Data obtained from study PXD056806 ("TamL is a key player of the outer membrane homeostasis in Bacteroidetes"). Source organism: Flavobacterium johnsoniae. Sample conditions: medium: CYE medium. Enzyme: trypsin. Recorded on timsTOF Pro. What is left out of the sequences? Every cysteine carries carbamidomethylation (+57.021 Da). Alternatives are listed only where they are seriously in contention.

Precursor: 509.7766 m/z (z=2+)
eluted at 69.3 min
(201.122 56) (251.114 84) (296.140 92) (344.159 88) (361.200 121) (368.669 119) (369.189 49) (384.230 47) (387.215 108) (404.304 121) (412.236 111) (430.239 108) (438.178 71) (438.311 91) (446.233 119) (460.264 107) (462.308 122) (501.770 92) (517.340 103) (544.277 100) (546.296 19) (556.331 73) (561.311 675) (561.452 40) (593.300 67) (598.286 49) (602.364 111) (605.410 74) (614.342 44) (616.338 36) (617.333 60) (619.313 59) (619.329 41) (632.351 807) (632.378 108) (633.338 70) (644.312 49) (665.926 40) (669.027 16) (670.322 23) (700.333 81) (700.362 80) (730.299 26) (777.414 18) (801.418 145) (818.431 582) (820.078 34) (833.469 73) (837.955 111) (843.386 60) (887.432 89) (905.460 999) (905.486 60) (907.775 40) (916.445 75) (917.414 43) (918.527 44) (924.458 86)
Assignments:
905.46 y7
632.35 y5
561.31 y4
818.43 y6
361.20 y2
460.26 y3
201.12 b2
369.19 b3-H2O
614.34 y5-H2O
Peptide: ISWATVWR
Certainty: 0.99
Modifications: none
Formula: C49H71N13O11
Calculated monoisotopic mass: 1017.5396 Da
Precursor error: -0.9 ppm
Intensity explained: 49%
Backbone bonds with an ion: 6 of 7
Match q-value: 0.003
Order not shown by the fragments: W7-R8